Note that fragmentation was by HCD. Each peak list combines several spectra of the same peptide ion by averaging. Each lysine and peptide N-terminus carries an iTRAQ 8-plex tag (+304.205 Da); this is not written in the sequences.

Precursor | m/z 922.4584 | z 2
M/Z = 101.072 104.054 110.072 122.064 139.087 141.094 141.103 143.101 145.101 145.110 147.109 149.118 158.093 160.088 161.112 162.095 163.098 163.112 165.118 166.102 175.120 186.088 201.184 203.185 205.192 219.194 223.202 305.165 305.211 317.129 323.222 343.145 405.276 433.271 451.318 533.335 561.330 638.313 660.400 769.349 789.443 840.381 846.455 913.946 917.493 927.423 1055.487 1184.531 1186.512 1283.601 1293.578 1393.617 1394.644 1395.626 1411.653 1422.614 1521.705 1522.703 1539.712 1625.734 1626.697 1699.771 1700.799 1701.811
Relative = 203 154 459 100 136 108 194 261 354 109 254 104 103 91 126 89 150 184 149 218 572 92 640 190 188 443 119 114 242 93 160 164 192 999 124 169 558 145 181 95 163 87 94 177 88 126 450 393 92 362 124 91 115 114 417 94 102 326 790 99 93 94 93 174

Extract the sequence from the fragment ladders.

For the precursor at m/z 922.4584 in charge state 2+, the neutral mass is 1842.902 Da.

Take water plus a proton (19.018) as the start and read the y series from the C-terminus:
y1 175.120: +156.102 = R
y ion 638.313: +463.193 = unidentified residues
y ion 769.349: +131.036 = M
y ion 840.381: +71.032 = A
y ion 927.423: +87.042 = S
y ion 1055.487: +128.064 = a gap that fits Q, or A + G (order open)
y ion 1184.531: +129.044 = E
y ion 1283.601: +99.070 = V
y ion 1411.653: +128.052 = Q
Intact peptide (MH+) less the final y ion: 432.26 = Q with the terminal +304.21

In the b series, reading runs from the N-terminus and begins at a proton (1.007):
b1 433.271: +432.264 = Q with the terminal +304.21
b2 561.330: +128.059 = Q
b3 660.400: +99.070 = V
b4 789.443: +129.043 = E
b5 846.455: +57.012 = G
b6 917.493: +71.038 = A
b ion 1522.703: +605.210 = unidentified residues
Beyond the last b ion, up to the whole peptide (MH+, less water): 303.20 = unidentified residues

Between the cleavages of b 1522.703 and y 638.313, by the precursor mass: 316.10 = unidentified residues
Between the cleavages of b 1522.703 and y 175.120, by the precursor mass: 147.09 = F

Result: QQVEGASAM(316.10 Da)FR, incomplete where a mass is shown.

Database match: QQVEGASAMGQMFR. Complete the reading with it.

316.10: GQM, 316.121 by calculation
Its calculated mass is 1842.902 Da, and the precursor gives 1842.902.

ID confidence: secure, 99%
Annotated peaks: imm(Q) at 101.072, imm(M) at 104.054, y1-NH3 at 158.093, y1 at 175.120, GQ internal at 186.088, y2-NH3 at 305.165, cleaved tag at 305.211, MGQ internal at 317.129, a1 at 405.276, b1 at 433.271, a2 at 533.335, b2 at 561.330, y5 at 638.313, b3 at 660.400, y6 at 769.349, b4 at 789.443, y7 at 840.381, b5 at 846.455, parent-NH3++ at 913.946, b6 at 917.493, y8 at 927.423, y10 at 1055.487, y11 at 1184.531, y12 at 1283.601, y13-H2O at 1393.617, y13-NH3 at 1394.644, y13-NH3 isotope at 1395.626, y13 at 1411.653, b12 at 1522.703